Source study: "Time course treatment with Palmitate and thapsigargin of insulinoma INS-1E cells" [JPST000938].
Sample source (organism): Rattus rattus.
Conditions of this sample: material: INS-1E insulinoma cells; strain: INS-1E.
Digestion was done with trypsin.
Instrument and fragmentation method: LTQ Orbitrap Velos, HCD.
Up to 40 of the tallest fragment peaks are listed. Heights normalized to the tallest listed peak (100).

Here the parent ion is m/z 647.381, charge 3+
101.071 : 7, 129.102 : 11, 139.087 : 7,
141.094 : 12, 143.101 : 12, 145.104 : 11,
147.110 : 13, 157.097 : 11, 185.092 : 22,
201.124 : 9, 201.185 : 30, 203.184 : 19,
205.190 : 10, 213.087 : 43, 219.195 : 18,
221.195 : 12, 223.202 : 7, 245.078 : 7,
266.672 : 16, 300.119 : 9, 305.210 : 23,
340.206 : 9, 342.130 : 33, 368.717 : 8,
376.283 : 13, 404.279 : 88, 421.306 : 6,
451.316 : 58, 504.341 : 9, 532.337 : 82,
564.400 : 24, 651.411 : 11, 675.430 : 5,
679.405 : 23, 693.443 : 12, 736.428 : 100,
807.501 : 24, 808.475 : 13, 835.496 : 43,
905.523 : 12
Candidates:
1. [+304.2054]-VQFGVLSPDELK[+304.2054] [0.99]
PTMs: an iTRAQ 8-plex tag on the N-terminus and an iTRAQ 8-plex tag on K12 | Monoisotopic mass: 1939.1240 Da | Share of listed intensity explained: 78% | Bond coverage: 10 of 11 | Protein: DNA-directed RNA polymerase subunit (Polr2a, D4A5A6) | Order not fixed by the main ion series: L6-S7
Assignments: [(736.428, "b4"), (404.279, "b1"), (532.337, "b2"), (451.316, "y1"), (835.496, "b5"), (213.087, "int(PD)"), (342.130, "int(PDE)"), (807.501, "a5"), (564.400, "y2"), (679.405, "b3"), (305.210, "intact tag"), (185.092, "int(SP)"), (376.283, "a1"), (808.475, "y4"), (905.523, "y5"), (693.443, "y3"), (651.411, "a3"), (129.102, "int(GV-CO)"), (157.097, "int(GV)"), (300.119, "int(SPD)"), (504.341, "a2"), (201.124, "int(LS)"), (101.071, "Q immonium"), (245.078, "int(DE)"), (675.430, "y3-H2O")]